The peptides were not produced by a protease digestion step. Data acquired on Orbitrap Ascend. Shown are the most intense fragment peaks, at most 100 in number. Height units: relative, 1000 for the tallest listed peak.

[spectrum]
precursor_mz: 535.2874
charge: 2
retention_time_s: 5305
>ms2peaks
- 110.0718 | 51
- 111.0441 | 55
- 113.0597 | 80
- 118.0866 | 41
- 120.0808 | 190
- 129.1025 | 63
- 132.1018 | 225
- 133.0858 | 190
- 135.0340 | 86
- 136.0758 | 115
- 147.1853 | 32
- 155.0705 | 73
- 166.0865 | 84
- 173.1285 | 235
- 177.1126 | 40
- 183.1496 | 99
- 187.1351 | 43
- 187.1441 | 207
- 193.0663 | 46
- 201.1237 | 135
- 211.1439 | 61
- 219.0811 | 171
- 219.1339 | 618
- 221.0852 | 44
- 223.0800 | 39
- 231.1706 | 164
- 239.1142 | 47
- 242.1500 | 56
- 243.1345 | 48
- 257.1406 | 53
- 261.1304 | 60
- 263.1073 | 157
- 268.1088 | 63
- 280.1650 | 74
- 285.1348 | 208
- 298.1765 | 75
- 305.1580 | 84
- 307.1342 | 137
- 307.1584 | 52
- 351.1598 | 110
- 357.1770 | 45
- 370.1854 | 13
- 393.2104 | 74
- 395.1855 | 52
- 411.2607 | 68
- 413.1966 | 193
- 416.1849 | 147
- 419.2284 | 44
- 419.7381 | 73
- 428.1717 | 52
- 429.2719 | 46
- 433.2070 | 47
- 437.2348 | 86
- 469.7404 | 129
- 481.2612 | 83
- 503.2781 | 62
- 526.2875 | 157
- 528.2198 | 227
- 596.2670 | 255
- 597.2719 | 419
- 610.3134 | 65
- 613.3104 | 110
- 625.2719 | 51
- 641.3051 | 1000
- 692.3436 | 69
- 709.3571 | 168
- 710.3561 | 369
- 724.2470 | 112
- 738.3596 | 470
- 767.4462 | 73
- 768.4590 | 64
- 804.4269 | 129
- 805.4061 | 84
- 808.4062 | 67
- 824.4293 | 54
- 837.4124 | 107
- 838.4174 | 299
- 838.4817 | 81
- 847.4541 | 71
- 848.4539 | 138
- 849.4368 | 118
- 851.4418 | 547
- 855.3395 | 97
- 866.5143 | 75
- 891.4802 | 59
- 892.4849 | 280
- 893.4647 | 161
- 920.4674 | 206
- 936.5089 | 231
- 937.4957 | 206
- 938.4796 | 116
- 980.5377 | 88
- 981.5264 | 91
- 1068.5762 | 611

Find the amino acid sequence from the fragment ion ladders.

With a charge of 2+, the precursor at m/z 535.2874 amounts to 1068.560 Da as a neutral molecule.

Reading the y ions from the C-terminus, with water plus a proton (19.018) as the start:
y1 132.1018: +113.0840 = L/I
y2 219.1339: +87.0321 = S
y4 429.2719: +210.1380 = a gap (could be L/I + P, in either order)
From the last y ion to the whole peptide (MH+): 640.30 = a gap, left open

b ions in order from the N-terminus, measured from a proton (1.007):
b2 285.1348: +284.1275 = a gap (could be F + H, in either order)
b3 413.1966: +128.0618 = Q
b4 528.2198: +115.0232 = D
b5 641.3051: +113.0853 = L/I
b6 738.3596: +97.0545 = P
b7 851.4418: +113.0822 = L/I
b8 938.4796: +87.0378 = S
Remainder from the last b ion to MH+ minus water: 113.08 = L/I

These singly charged ions give only part of the sequence: <gap 284.1275>QDLPLSL. L = Leu or Ile.

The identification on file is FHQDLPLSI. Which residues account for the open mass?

284.1275 Da is FH, whose residues add up to 284.127.
Whole peptide: calculated 1068.560 Da, measured 1068.560.

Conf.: firm, 99%
Fragment assignments: y1 132.1018, y2 219.1339, y4 429.2719, b2 285.1348, b3 413.1966, b4 528.2198, b5 641.3051, b6 738.3596, b7 851.4418, b8 938.4796, b8(2+) 469.7404, y2-H2O 201.1237, y4-H2O 411.2607, b3-H2O 395.1855, b8-H2O 920.4674, a2 257.1406, a5 613.3104, precursor-H2O(2+) 526.2875, internal PLS-H2O 280.1650, internal PLS 298.1765, internal QDL 357.1770, imm(H) 110.0718, imm(F) 120.0808